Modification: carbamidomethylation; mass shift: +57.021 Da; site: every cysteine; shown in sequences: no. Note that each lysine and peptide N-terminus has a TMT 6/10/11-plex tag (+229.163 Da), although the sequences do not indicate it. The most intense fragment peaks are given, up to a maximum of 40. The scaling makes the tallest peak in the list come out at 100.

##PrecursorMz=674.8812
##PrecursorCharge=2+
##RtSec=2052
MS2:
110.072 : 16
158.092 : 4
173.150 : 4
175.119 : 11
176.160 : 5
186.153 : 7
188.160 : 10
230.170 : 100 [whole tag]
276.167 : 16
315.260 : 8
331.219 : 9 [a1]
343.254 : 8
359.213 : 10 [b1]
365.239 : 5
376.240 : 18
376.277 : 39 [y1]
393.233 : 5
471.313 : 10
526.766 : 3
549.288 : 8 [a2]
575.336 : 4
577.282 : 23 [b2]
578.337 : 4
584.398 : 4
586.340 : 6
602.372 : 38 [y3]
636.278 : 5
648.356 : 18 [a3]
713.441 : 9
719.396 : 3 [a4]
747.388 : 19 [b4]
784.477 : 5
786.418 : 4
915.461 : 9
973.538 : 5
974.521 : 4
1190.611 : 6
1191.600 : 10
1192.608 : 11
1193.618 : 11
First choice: EW[+31.9898]VAPEK (90%)
Chemical formula: C56[13C]8H99N11[15N]2O18 | Precursor mass error: +2.8 ppm | From protein: Protein arginine N-methyltransferase 5 (Prmt5, Q8CIG8) | Residues: 422-428 | Protein's organism: Mus musculus | Residues whose order the peaks leave open: V3-A4, P5-E6

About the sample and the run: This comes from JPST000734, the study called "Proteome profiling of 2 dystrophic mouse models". The specimen is from Mus musculus. Conditions of this sample: strain: C57BL/6 background; material: tibialis anterior muscle; health: mixed: healthy and Duchenne muscular dystrophy models; time: 80 weeks of age; multiplexed genotypes: wild type, mdx, mdx52 (3 mice each); fraction: IEF fraction 49. Cleavage enzyme: trypsin. MS/MS on Q Exactive, fragmentation by HCD.